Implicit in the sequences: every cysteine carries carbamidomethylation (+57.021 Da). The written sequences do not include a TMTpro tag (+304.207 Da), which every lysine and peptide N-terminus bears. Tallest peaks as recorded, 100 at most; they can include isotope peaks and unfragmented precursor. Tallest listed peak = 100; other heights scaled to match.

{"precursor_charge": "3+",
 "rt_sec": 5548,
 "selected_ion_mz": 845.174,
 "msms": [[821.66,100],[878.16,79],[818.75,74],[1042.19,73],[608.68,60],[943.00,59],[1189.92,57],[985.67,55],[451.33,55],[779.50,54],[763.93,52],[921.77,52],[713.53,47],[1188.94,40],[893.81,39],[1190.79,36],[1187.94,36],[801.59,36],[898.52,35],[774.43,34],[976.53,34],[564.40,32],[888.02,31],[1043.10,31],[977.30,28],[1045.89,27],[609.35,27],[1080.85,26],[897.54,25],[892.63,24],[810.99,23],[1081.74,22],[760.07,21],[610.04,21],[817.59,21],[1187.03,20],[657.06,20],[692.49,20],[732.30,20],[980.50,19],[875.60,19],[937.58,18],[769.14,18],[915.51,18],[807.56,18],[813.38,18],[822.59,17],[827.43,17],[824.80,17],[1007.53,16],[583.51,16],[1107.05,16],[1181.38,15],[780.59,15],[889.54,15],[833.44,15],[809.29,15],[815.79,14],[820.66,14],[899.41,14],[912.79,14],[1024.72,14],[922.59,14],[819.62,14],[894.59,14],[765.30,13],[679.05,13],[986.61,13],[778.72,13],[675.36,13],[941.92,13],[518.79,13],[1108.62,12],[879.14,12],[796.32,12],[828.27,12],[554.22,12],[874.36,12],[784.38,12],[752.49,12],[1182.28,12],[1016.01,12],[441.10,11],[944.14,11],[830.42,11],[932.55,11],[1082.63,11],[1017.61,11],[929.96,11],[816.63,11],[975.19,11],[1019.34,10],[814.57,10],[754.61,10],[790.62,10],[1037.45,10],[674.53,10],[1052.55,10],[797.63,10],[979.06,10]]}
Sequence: KIGEEFLTDLSQLK
Confidence: 99%
Next best: none
Monoisotopic mass: 2532.4985 Da
Intensity explained: 31%
Bond coverage: 9 of 13
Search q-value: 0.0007
Source protein: Glycogen phosphorylase, brain form (PYGB, P11216)
Protein's organism: Homo sapiens
Precursor neutral mass: 2532.500 Da
Peptide ends: one end was not made by the enzyme
Ions assigned:
  451.33 y1
  564.40 y2
  692.49 y3
  779.50 y4
  892.63 y5
  1007.53 y6
  1108.62 y7
  583.51 b5^2+
  657.06 b6^2+
  713.53 b7^2+
  763.93 b8^2+
  821.66 b9^2+
  878.16 b10^2+
  921.77 b11^2+
  985.67 b12^2+
  1042.19 b13^2+
  780.59 y4 13C

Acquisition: The sample analysed here came from Homo sapiens. Conditions of this sample: material: retina (macular punch inferior to fovea); mixed in multiplex: post-mortem interval 12 h and 18 h, 7 donors; fraction: high pH fraction 32% acetonitrile. enzyme=trypsin. Instrument and fragmentation method: Orbitrap Eclipse, CID. Low-resolution MS/MS; allow 0.5 m/z on fragment masses.